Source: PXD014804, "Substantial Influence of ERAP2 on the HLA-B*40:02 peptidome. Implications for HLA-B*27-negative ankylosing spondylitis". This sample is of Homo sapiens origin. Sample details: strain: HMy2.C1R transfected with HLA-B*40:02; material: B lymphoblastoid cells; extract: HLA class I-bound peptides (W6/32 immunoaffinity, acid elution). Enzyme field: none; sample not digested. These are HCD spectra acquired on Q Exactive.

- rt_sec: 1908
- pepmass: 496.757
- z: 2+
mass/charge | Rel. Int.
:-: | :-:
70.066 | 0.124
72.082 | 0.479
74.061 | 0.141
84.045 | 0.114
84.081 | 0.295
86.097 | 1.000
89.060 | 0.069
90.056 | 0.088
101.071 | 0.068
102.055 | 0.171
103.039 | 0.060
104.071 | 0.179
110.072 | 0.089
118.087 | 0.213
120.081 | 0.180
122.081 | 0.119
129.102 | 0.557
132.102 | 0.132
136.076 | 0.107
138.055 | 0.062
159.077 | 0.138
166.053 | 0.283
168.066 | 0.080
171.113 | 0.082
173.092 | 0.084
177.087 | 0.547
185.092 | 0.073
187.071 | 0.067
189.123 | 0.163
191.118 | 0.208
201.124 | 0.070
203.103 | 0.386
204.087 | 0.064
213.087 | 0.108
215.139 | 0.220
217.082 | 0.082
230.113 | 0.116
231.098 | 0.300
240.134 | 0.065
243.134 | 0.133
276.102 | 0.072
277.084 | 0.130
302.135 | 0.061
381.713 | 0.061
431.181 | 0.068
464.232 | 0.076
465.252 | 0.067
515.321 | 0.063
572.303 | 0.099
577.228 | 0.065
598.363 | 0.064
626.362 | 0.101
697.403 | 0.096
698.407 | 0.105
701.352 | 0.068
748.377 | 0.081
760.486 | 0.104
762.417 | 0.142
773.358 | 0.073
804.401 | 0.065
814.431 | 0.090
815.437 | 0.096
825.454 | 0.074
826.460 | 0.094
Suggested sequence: TEM[Oxidation]QAKVAV (99%)
Molecular formula: C41H73N11O15S; Explained intensity: 31%; Cleavages seen: 4 of 8; From protein: Leupaxin (LPXN, O60711); Taxon: Homo sapiens; Observed mass: 991.499 Da
Annotated peaks:
ion	m/z
imm V	72.082
a2	203.103
b2	231.098
imm K-NH3	84.081
y1	118.087
imm E	102.055
y2	189.123
y7	762.417
a1	74.061
imm E-H2O	84.045
b2-H2O	213.087
y2-H2O	171.113
imm Q	101.071
b5	577.228
b7	804.401
y6-NH3	598.363
y7²⁺	381.713